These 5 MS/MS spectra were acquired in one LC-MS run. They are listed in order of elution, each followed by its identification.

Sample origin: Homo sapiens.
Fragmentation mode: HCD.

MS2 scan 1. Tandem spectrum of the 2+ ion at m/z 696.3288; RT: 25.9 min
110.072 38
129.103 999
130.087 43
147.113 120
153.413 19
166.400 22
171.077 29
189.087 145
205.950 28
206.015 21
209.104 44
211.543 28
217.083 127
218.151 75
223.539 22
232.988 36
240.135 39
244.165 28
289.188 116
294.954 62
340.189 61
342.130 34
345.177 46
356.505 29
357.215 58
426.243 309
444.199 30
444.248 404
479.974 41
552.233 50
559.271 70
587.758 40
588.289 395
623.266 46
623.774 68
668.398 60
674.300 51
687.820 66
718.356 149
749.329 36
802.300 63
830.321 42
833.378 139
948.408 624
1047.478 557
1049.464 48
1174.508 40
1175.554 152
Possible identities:
* SEKVDDYEHAAK (prob. 99%)
Marked peaks: y1-H2O+ = 129.103, y8+ = 948.408, y9+ = 1047.478, b4+ = 444.248, y10++ = 588.289, y4+ = 426.243, y10+ = 1175.554, y6+ = 718.356, a2+ = 189.087, y7+ = 833.378, b2+ = 217.083, y1+ = 147.113, y3+ = 289.188, y2+ = 218.151, b5+ = 559.271, parent-NH3++ = 687.820, internal EKV = 357.215, b6+ = 674.300, b9++ = 552.233, b11++ = 623.266, b3+ = 345.177, internal HA = 209.104, y1-NH3+ = 130.087, b10+ = 1174.508, b10++ = 587.758, immonium H = 110.072

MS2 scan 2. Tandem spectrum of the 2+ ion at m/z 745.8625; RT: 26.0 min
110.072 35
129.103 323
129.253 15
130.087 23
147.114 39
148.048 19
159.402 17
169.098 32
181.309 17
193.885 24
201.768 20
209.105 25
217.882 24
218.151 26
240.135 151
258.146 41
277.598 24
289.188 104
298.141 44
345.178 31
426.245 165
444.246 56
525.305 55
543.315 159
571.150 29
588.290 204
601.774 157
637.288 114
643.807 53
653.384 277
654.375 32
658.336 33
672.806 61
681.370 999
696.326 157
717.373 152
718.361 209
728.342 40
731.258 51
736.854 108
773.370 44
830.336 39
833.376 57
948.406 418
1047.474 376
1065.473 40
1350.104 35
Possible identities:
* VSEKVDDYEHAAK (prob. 99%)
Marked peaks: y8+ = 948.406, y9+ = 1047.474, y1-H2O+ = 129.103, y6+ = 718.361, y10++ = 588.290, y4+ = 426.245, b5+ = 543.315, b10++ = 601.774, y12++ = 696.326, internal EK-H2O = 240.135, b11++ = 637.288, parent-H2O++ = 736.854, y3+ = 289.188, b12++ = 672.806, y7+ = 833.376, b4+ = 444.246, b5-H2O+ = 525.305, y11-H2O++ = 643.807, b7+ = 773.370, b3-H2O+ = 298.141, internal EK = 258.146, b9+ = 1065.473, y1+ = 147.114, immonium H = 110.072, b6+ = 658.336, b2-H2O+ = 169.098, internal SEK = 345.178, y2+ = 218.151, internal HA = 209.105, y1-NH3+ = 130.087

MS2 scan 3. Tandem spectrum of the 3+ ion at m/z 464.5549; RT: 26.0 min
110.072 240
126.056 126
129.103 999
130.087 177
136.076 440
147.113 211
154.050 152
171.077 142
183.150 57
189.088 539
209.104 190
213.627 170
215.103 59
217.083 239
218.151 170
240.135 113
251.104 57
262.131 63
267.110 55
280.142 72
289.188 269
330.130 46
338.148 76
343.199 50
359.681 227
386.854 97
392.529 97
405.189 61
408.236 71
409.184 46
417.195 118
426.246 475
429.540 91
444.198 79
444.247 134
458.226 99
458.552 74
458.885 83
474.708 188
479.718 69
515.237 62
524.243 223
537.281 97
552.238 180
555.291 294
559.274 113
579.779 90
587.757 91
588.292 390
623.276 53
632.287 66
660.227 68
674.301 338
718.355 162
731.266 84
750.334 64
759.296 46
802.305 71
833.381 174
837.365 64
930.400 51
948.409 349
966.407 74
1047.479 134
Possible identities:
* SEKVDDYEHAAK (prob. 99%)
Marked peaks: y1-H2O+ = 129.103, a2+ = 189.088, y4+ = 426.246, immonium Y = 136.076, y10++ = 588.292, y8+ = 948.409, b6+ = 674.301, y5+ = 555.291, y3+ = 289.188, immonium H = 110.072, b2+ = 217.083, y6++ = 359.681, y9++ = 524.243, y1+ = 147.113, internal HA = 209.104, y8++ = 474.708, b9++ = 552.238, y1-NH3+ = 130.087, y7+ = 833.381, y4++ = 213.627, y2+ = 218.151, y6+ = 718.355, b4+ = 444.247, y9+ = 1047.479, y7++ = 417.195, b5+ = 559.274, internal KVDD = 458.226, y10+++ = 392.529, y5-H2O+ = 537.281, b10++ = 587.757, y10-NH3++ = 579.779, parent-H2O+++ 13C = 458.885, internal EHA = 338.148, parent-H2O+++ = 458.552, b8+ = 966.407, b5++ = 280.142, y4-H2O+ = 408.236, b7+ = 837.365, y9-H2O++ = 515.237, internal VD = 215.103, internal EH = 267.110, b11++ = 623.276, y8-H2O+ = 930.400, internal KVD = 343.199, internal VDD = 330.130, internal EHAA = 409.184

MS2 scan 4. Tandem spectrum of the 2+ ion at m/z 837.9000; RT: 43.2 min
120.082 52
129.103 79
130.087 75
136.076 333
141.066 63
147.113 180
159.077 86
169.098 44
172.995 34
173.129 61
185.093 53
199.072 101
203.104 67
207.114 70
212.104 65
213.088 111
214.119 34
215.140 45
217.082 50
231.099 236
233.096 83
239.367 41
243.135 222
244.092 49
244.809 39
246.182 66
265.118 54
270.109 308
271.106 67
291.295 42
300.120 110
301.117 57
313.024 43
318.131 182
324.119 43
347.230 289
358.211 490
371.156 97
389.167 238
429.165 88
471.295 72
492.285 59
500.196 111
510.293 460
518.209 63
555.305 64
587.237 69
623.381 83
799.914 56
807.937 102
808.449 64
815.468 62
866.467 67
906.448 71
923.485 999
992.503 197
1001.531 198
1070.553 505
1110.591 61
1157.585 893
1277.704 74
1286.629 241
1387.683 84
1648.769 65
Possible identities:
* ASETESFGNEIYTVK (prob. 99%)
Marked peaks: y8+ = 923.485, y10+ = 1157.585, y9+ = 1070.553, y4+ = 510.293, immonium Y = 136.076, b3-H2O+ = 270.109, y3+ = 347.230, y11+ = 1286.629, b4+ = 389.167, internal ET = 231.099, internal EI = 243.135, internal SET = 318.131, y1+ = 147.113, b5-H2O+ = 500.196, internal ET-H2O = 213.088, internal SET-H2O = 300.120, internal SE-H2O = 199.072, b4-H2O+ = 371.156, b2+ = 159.077, y12+ = 1387.683, y5+ = 623.381, y1-H2O+ = 129.103, y1-NH3+ = 130.087, b6-H2O+ = 587.237, internal ET-CO = 203.104, y7+ = 866.467, y2+ = 246.182, b2-H2O+ = 141.066, b5+ = 518.209, y4-H2O+ = 492.285, internal GNE = 301.117, internal YT = 265.118, immonium F = 120.082, internal SE = 217.082, internal NE = 244.092, internal EI-CO = 215.140

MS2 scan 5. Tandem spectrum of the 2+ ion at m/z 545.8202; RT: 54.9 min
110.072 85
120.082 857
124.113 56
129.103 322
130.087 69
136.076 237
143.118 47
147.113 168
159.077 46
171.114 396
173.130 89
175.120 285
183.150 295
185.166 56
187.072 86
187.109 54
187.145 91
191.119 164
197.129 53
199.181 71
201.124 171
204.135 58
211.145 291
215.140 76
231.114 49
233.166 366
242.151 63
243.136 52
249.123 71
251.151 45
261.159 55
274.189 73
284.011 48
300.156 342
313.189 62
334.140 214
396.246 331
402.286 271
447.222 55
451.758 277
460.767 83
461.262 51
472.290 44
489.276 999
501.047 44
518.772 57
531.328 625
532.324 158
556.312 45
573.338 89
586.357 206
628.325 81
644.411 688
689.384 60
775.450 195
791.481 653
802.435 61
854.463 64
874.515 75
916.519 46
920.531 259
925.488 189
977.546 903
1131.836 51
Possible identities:
* IGEFLEKVR (prob. 99%)
Marked peaks: y8++ = 489.276, y8+ = 977.546, immonium F = 120.082, y5+ = 644.411, y6+ = 791.481, y4+ = 531.328, b2+ = 171.114, internal FL-CO = 233.166, b3+ = 300.156, y6++ = 396.246, y1+ = 175.120, y7-H2O++ = 451.758, y3+ = 402.286, y7+ = 920.531, internal GEF = 334.140, internal GE = 187.072, y7++ = 460.767, internal LE-CO = 215.140, y2+ = 274.189, b4+ = 447.222, internal FL = 261.159, internal LE = 243.136, a2+ = 143.118, b8+ = 916.519, internal GE-CO = 159.077